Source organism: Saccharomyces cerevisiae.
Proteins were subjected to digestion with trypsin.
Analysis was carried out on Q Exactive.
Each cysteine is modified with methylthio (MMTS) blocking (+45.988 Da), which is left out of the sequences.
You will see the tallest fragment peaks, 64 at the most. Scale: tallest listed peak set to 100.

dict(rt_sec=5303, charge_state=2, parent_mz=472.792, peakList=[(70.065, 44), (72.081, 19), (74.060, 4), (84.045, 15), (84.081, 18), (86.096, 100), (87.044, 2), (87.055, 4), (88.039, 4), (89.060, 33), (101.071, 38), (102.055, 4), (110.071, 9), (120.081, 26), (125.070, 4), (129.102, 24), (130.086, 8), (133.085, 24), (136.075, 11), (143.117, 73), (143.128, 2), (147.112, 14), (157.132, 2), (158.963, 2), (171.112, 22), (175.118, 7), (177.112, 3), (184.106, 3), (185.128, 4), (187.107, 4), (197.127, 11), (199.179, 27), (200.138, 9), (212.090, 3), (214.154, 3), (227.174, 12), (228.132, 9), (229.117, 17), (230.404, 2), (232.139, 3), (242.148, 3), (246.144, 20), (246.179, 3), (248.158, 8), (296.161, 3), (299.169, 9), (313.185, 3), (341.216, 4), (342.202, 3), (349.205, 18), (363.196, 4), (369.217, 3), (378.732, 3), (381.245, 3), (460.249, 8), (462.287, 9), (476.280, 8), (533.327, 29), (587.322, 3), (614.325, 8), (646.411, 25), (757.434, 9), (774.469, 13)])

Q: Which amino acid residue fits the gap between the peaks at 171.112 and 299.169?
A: A difference of 128.057 is observed; it matches glutamine (Q), residue mass 128.059.

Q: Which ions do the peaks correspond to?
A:
147.112: y1+
248.158: y2+
349.205: y3+
462.287: y4+
533.327: y5+
646.411: y6+
774.469: y7+
171.112: b2+
299.169: b3+
129.102: y1-H2O+
130.086: y1-NH3+
757.434: y7-NH3+
378.732: y7-H2O++
143.117: a2+
157.132: internal IA-CO
185.128: internal IA
214.154: internal LQ-CO
242.148: internal LQ
313.185: internal QIA
74.060: Imm-T
84.045: Imm-Q-NH3
84.081: Imm-K-NH3
86.096: Imm-L/I
101.071: Imm-Q

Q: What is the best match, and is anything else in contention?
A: {"GLQIALTTK": "99%"}

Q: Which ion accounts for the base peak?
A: The ion at m/z 86.096 is Imm-L/I, corresponding to the immonium ion of leucine or isoleucine.